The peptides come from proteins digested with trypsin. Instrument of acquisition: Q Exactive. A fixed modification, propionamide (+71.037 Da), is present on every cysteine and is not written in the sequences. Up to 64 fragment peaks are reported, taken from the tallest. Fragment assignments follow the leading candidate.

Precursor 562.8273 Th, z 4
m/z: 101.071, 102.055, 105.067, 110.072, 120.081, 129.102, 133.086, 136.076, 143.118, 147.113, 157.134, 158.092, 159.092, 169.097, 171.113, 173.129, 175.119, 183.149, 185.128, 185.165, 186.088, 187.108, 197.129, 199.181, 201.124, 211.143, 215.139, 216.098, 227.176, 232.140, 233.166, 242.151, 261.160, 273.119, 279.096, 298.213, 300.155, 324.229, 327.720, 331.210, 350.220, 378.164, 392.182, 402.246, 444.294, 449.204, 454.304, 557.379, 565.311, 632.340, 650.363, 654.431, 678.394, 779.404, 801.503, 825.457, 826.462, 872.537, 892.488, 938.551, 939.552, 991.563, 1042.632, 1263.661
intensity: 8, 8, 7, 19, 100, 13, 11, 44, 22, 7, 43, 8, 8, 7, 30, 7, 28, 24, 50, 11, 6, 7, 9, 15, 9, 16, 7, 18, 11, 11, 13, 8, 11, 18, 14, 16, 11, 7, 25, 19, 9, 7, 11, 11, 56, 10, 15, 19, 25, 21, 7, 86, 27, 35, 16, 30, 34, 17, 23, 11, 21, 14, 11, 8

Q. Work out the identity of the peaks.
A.
120.081 imm. F
654.431 y(6)
444.294 y(4)
185.128 int. LA
157.134 int. LA-CO
779.404 b(7)
171.113 int. GL
175.119 y(1)
327.720 y(6)++
183.149 int. PI-CO
892.488 b(8)
143.118 int. GL-CO
632.340 b(12)++
331.210 y(3)
110.072 imm. H
557.379 y(5)
273.119 int. SQG
216.098 int. SQ
872.537 y(8)
211.143 int. PI
801.503 y(7)
199.181 int. IL-CO
991.563 b(9)
232.140 y(2)
1042.632 y(10)
227.176 int. IL
185.165 a(2)
350.220 b(3)
1263.661 b(12)
101.071 imm. Q
242.151 int. GLA
102.055 imm. E
158.092 y(1)-NH3
324.229 int. PIL
650.363 b(6)
169.097 int. VS-H2O
187.108 int. VS
186.088 int. QG

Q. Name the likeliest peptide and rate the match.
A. VLHATQELVSQGLAFPILVGR [99%]

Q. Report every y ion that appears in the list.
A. y1, y2, y3, y4, y5, y6, y7, y8 and y10.

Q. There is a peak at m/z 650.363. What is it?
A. m/z 650.363 is labelled b(6), which refers to the first 6 residues (VLHATQ), charge 1+.

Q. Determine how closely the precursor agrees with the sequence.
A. A theoretical m/z of 562.8258 puts the error at +2.7 ppm.